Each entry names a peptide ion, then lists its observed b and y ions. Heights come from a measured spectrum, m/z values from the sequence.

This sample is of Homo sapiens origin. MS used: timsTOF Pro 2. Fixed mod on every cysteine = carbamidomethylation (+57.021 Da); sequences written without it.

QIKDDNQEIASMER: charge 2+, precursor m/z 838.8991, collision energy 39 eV
<peaks>
435.202,66 [y3]
522.234,63 [y4]
593.271,79 [y5]
600.299,100 [b5]
706.355,60 [y6]
835.398,75 [y7]
1084.527,48 [b9]
1307.553,57 [y11]
</peaks>

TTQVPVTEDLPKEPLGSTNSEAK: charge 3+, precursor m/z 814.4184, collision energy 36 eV
<peaks>
331.161,63 [b3]
430.230,65 [b4]
626.351,33 [b6]
655.354,62 [b12^2]
679.352,57 [y13^2]
793.407,41 [y15^2]
908.452,65 [y17^2]
957.986,58 [y18^2]
971.468,34 [b9]
1003.505,36 [y10]
1004.515,37 [b19^2]
1006.513,100 [y19^2]
1056.047,45 [y20^2]
1120.076,74 [y21^2]
</peaks>

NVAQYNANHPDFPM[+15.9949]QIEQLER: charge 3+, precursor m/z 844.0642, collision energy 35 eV
<peaks>
285.156,79 [b3]
413.214,99 [b4]
417.246,93 [y3]
545.304,82 [y4]
674.347,100 [y5]
920.936,68 [y15^2]
977.957,82 [y16^2]
1059.489,83 [y17^2]
1062.525,33 [y8]
</peaks>

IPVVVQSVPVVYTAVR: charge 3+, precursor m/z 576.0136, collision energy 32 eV
<peaks>
310.213,70 [b3]
345.224,100 [y3]
409.281,53 [b4]
446.272,98 [y4]
508.349,81 [b5]
609.336,69 [y5]
636.408,55 [b6]
708.404,90 [y6]
723.440,64 [b7]
807.472,45 [y7]
822.508,93 [b8]
904.525,99 [y8]
</peaks>

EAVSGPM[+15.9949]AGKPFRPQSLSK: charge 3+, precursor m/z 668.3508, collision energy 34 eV
<peaks>
234.145,67 [y2]
300.155,63 [b3]
387.187,12 [b4]
530.301,81 [y9^2]
659.372,52 [y6]
672.840,100 [b13^2]
731.895,68 [y13^2]
780.422,88 [y14^2]
785.396,53 [b15^2]
808.932,79 [y15^2]
852.448,66 [y16^2]
901.983,86 [y17^2]
1059.595,32 [y9]
</peaks>

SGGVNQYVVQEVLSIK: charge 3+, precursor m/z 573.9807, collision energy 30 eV
<peaks>
301.151,45 [b4]
347.229,35 [y3]
458.279,57 [y8^2]
460.313,100 [y4]
543.252,32 [b6]
559.381,35 [y5]
653.374,34 [y11^2]
688.424,34 [y6]
706.315,52 [b7]
805.384,38 [b8]
816.483,34 [y7]
904.452,21 [b9]
915.551,37 [y8]
1014.619,35 [y9]
1177.683,47 [y10]
</peaks>

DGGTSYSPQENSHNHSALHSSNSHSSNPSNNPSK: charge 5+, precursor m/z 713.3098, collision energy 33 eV
<peaks>
331.125,60 [b4]
331.198,58 [y3]
418.157,89 [b5]
646.315,100 [y6]
668.252,96 [b7]
743.368,57 [y7]
840.870,65 [y16^2]
944.443,52 [y9]
976.446,43 [y19^2]
1031.475,52 [y10]
1136.449,50 [b11]
</peaks>

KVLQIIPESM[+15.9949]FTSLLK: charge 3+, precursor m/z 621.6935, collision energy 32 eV
<peaks>
460.313,62 [y4]
561.361,53 [y5]
582.397,47 [b5]
584.800,100 [y10^2]
695.481,72 [b6]
1168.592,55 [y10]
</peaks>

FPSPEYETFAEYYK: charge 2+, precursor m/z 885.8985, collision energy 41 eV
<peaks>
245.128,60 [b2]
332.160,54 [b3]
473.239,47 [y3]
558.256,42 [b5]
602.282,58 [y4]
721.319,100 [b6]
850.362,71 [b7]
921.435,38 [y7]
1213.541,82 [y9]
1298.558,57 [b11]
1439.637,38 [y11]
</peaks>

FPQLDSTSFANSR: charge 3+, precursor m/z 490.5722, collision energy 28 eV
<peaks>
262.151,24 [y2]
297.653,9 [y5^2]
373.187,42 [b3]
376.194,100 [y3]
447.231,76 [y4]
594.299,92 [y5]
601.298,27 [b5]
681.331,49 [y6]
688.330,22 [b6]
782.379,23 [y7]
789.378,25 [b7]
876.410,23 [b8]
</peaks>

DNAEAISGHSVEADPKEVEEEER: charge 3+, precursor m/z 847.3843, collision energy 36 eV
<peaks>
430.157,60 [b4]
501.194,46 [b5]
572.778,94 [y9^2]
614.278,33 [b6]
691.289,58 [y5]
920.421,100 [y16^2]
963.937,27 [y17^2]
1020.479,27 [y18^2]
</peaks>